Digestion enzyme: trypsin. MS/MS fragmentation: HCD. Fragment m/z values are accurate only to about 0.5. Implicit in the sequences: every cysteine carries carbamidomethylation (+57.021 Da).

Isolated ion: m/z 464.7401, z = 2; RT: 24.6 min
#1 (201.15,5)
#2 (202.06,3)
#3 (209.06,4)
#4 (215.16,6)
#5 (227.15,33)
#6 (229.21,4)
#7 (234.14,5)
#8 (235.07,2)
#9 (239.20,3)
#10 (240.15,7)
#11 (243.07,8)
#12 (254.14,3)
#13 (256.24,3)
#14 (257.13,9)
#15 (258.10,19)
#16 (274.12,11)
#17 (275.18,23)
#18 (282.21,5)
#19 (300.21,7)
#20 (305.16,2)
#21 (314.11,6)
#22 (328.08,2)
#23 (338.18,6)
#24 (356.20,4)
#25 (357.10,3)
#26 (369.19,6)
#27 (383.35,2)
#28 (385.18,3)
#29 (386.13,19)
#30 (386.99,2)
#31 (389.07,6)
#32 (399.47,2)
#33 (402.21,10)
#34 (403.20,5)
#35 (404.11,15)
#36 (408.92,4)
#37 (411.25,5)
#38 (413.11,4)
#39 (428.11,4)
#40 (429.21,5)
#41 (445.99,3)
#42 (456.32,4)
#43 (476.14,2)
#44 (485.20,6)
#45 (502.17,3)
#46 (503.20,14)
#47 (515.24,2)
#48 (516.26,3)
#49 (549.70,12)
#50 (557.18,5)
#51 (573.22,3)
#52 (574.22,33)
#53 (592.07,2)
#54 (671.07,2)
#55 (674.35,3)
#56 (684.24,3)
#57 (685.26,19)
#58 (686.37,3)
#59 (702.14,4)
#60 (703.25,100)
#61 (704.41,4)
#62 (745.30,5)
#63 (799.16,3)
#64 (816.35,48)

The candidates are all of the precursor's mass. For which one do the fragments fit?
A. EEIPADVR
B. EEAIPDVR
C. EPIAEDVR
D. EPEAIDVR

Best fit: D

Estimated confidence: 99%
Annotated peaks:
  227.15 b2
  685.26 y6-NH3
  274.12 y2
  257.13 y2-NH3
  338.18 b3-H2O
  485.20 y4-NH3
  389.07 y3
  356.20 b3
  209.06 b2-H2O
  573.22 y5
  502.17 y4
  686.37 y6-NH3 M+1
  328.08 a3